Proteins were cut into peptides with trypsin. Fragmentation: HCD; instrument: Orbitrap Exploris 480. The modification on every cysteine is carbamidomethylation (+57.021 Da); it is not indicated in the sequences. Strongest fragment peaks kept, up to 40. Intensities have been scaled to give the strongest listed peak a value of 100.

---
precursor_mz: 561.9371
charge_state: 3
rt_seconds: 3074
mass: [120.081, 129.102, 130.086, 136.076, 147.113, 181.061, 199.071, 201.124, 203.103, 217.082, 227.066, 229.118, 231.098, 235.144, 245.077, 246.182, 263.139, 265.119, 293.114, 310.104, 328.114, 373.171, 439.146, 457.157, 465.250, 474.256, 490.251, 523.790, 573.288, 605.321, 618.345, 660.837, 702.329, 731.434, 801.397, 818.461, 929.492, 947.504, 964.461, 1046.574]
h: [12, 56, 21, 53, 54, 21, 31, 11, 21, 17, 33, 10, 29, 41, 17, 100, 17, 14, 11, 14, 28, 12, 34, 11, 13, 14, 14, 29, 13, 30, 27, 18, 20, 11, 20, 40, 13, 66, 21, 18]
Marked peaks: y1 +K (147.113); y2 +V (246.182); y4 +ED (490.251); y5 +K (618.345); y6 +I (731.434); y7 +S (818.461); y8 +E (947.504); y8++ (474.256); y9 +V (1046.574); y9++ (523.790); y10++ +Y (605.321); b2 +ED (245.077); y1-H2O (129.102); y1-NH3 (130.086); y8-H2O (929.492); y8-H2O++ (465.250); y11-H2O++ (660.837); b2-H2O (227.066); b3-H2O (328.114); b4-H2O (457.157); a2 (217.082); internal SI (201.124); internal TE-CO (203.103); internal VE (229.118); internal TE (231.098); internal YV-CO (235.144); internal YV (263.139); internal EY-CO (265.119); internal EY (293.114); internal KED (373.171); imm(Y) (136.076)
Match: EDTEYVESIKEDVK
Confidence: firm
PTMs: none
Molecular formula: C72H114N16O30
Bonds covered: 10 of 13
Precursor neutral mass: 1682.789 Da
Order not shown by the fragments: E1-D2, T3-E4, E11-D12